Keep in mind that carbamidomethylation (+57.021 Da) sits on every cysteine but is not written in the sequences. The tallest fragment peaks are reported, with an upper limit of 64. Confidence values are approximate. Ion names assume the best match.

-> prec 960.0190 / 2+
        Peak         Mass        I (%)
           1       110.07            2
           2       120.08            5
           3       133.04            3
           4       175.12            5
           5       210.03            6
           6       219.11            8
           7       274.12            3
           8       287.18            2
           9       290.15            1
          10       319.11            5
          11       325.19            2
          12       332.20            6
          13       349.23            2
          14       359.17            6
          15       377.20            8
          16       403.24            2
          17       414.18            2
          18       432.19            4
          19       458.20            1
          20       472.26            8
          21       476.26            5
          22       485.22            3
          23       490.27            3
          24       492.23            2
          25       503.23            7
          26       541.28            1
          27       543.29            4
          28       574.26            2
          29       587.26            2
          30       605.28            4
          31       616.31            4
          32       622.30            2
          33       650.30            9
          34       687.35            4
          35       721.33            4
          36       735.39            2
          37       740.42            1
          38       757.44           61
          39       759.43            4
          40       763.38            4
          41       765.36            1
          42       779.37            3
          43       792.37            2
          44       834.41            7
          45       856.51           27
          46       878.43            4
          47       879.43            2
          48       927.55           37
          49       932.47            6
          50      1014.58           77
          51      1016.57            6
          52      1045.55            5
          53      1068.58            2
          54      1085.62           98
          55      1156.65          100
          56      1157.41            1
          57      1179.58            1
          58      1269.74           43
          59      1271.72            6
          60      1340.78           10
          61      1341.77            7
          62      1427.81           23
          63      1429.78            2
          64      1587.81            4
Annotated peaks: y(1)+ +R = 175.12; y(3)+ +MA = 377.20; y(4)+ +V = 476.26; y(7)+ +PAL = 757.44; y(8)+ +V = 856.51; y(9)+ +A = 927.55; y(10)+ +S = 1014.58; y(11)+ +A = 1085.62; y(12)+ +A = 1156.65; y(13)+ +L = 1269.74; y(14)+ +A = 1340.78; y(15)+ +S = 1427.81; b(2)+ +FA = 219.11; b(3)+ +L = 332.20; b(4)+ +C = 492.23; b(6)+ +SA = 650.30; b(7)+ +L = 763.38; b(8)+ +A = 834.41; y(7)-NH3+ = 740.42; y(11)-NH3+ = 1068.58; a(6)+ = 622.30; a(7)+ = 735.39; int. LC = 274.12; int. CSA = 319.11; int. ALCS = 432.19; F immonium = 120.08; C(cam) immonium = 133.04
Hits: {"FALCSALAASAVPALVMAR": "99%"}
Share of listed intensity explained: 82%; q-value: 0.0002; Taxon: Acanthamoeba castellanii; Precursor neutral mass: 1918.023 Da; Residues whose order the peaks leave open: F1-A2, P13-L15, M17-A18

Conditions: The sample derives from Acanthamoeba castellanii str. Neff. Experimental condition: strain: Neff; material: purified mature cyst walls. The proteins had been digested by trypsin.